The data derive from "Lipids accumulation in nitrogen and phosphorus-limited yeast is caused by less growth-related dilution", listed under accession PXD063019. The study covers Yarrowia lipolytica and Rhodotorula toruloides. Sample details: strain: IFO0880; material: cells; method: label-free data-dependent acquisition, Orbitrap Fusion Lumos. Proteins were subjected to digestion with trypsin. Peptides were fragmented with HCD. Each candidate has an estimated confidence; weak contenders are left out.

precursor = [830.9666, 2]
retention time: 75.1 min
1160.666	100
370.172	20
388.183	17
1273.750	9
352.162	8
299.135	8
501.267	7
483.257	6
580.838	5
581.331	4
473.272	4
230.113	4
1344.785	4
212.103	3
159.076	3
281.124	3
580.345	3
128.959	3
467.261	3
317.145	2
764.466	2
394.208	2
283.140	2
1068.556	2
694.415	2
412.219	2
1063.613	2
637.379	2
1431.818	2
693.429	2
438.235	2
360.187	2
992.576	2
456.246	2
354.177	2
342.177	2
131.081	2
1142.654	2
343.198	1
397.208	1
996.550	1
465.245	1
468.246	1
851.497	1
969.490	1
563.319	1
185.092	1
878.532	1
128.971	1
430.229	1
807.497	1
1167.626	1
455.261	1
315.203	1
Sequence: SAASAIPANALILASYK (near certain, 99%)
Elemental formula: C75H125N19O23
Calculated mass: 1659.9196 Da
Precursor error: -0.6 ppm
Share of listed intensity explained: 84%
Cleavages seen: 13 of 16
Measured neutral mass: 1659.919 Da
Residues whose order the peaks leave open: S1-A2, S15-K17
Ions assigned:
131.081 → a2+
159.076 → b2+
212.103 → b3-H2O+
230.113 → b3+
283.140 → int PAN
299.135 → b4-H2O+
317.145 → b4+
343.198 → int ASAI
354.177 → int PANA
360.187 → a5+
370.172 → b5-H2O+
388.183 → b5+
397.208 → y3+
467.261 → int PANAL
468.246 → y4+
473.272 → a6+
483.257 → b6-H2O+
501.267 → b6+
563.319 → y5-H2O+
580.345 → int PANALI
580.838 → y11++
581.331 → y5+
637.379 → y12++
694.415 → y6+
807.497 → y7+
878.532 → y8+
992.576 → y9+
1063.613 → y10+
1142.654 → y11-H2O+
1160.666 → y11+
1273.750 → y12+
1344.785 → y13+
1431.818 → y14+